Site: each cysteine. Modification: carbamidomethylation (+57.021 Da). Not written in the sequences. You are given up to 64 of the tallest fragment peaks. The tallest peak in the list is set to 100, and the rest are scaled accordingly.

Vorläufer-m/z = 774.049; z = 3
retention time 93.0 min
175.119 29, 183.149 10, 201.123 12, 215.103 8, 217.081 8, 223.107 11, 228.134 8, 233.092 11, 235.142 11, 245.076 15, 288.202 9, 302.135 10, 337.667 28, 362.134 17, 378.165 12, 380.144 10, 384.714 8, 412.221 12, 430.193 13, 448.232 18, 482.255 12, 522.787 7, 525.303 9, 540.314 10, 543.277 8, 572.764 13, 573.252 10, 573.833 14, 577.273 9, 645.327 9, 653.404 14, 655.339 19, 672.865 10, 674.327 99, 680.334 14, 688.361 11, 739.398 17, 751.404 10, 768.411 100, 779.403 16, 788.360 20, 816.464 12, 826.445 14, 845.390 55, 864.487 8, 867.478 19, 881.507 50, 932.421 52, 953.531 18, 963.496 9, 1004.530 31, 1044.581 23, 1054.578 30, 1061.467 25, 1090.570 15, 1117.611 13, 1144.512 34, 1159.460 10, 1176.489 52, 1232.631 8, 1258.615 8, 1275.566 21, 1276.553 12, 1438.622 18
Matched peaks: y1 175.119, y2 288.202, y3 448.232, y4 577.273, y5 674.327, y5++ 337.667, y6 788.360, y7 845.390, y8 932.421, y9 1061.467, y10 1176.489, y11 1275.566, y12 1438.622, b6 655.339, b7++ 384.714, b8 881.507, b9++ 522.787, y10-NH3 1159.460, b7-NH3 751.404, b8-NH3 864.487, a2 201.123, internal-VD 215.103, internal-ES 217.081, internal-NI 228.134, internal-DE 245.076, internal-YVD 378.165, internal-PSNI 412.221, internal-PSNIL 525.303, internal-PSNILY 688.361
Sequences that fit:
1. DLKPSNILYVDESGNPECLR picked at isotope +1, probability 90%
PTMs: only the fixed ones; Calculated monoisotopic mass: 2318.1213 Da; Share of listed intensity explained: 52%; Bond coverage: 14 of 19; Source protein: Ribosomal protein S6 kinase alpha-1 (RPS6KA1, Q15418); Position in protein: 535-554; Taxon: Homo sapiens; Measured neutral mass: 2319.125 Da (M+1 peak); Order not shown by the fragments: D1-N6

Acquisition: Sample origin: Homo sapiens. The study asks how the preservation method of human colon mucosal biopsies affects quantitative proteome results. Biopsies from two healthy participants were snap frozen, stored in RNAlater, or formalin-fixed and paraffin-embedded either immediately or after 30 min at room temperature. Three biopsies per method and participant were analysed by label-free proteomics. Sample details: material: colon mucosal biopsy (sigmoid colon); clinical group: healthy; treatment: snap frozen; time: 0 min before stabilization; method: label-free nanoLC-MS/MS, Q Exactive Plus, positive HCD. The peptides result from digestion with trypsin. The data were collected using HCD fragmentation.